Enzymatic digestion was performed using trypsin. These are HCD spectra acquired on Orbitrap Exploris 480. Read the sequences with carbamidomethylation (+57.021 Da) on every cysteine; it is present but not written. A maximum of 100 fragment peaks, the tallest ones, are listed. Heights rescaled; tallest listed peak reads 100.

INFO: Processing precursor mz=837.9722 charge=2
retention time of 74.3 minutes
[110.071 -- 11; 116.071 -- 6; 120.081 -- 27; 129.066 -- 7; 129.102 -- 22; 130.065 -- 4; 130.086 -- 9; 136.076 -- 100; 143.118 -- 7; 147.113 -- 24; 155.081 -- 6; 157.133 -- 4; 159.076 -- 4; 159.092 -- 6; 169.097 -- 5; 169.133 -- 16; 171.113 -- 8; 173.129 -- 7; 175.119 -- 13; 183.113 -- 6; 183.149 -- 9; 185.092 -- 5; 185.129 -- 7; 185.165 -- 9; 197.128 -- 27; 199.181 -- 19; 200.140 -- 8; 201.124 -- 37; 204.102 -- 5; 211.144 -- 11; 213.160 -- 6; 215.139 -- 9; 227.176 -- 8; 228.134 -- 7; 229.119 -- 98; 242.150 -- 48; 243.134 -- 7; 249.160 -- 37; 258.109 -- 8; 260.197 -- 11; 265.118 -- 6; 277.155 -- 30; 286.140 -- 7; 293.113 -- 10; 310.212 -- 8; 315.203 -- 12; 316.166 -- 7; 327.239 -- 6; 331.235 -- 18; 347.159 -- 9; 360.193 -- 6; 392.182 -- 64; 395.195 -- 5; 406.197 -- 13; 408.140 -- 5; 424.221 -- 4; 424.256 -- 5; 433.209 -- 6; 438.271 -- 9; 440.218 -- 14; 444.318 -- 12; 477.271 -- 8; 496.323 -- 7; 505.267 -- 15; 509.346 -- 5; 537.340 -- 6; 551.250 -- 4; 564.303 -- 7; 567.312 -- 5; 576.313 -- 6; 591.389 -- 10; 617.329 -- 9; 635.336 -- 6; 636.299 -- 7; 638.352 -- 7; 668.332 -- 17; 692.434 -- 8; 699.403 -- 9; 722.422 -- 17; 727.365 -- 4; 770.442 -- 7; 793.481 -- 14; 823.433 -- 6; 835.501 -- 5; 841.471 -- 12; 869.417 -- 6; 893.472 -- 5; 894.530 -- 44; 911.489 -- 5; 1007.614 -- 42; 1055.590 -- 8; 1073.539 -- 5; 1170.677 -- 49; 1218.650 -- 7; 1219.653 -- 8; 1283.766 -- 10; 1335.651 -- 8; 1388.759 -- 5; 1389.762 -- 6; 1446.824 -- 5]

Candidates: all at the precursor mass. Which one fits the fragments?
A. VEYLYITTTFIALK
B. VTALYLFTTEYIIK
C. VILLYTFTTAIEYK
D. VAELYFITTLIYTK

Answer: A
Ion types: b and y; matched: 16 for A, 3 for B, 3 for C and 3 for D.

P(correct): 0.99
Peaks accounted for: 147.113 (y1), 260.197 (y2), 331.235 (y3), 444.318 (y4), 591.389 (y5), 692.434 (y6), 793.481 (y7), 894.530 (y8), 1007.614 (y9), 1170.677 (y10), 1283.766 (y11), 1446.824 (y12), 229.119 (b2), 392.182 (b3), 505.267 (b4), 668.332 (b5), 129.102 (y1-18), 130.086 (y1-17), 201.124 (a2), 477.271 (a4), 157.133 (internal-IA-28), 185.129 (internal-IA), 197.128 (internal-IT-18), 215.139 (internal-IT), 249.160 (internal-YL-28), 265.118 (internal-EY-28), 277.155 (internal-YL), 293.113 (internal-EY), 406.197 (internal-EYL), 440.218 (internal-YLY), 120.081 (immonium F), 136.076 (immonium Y)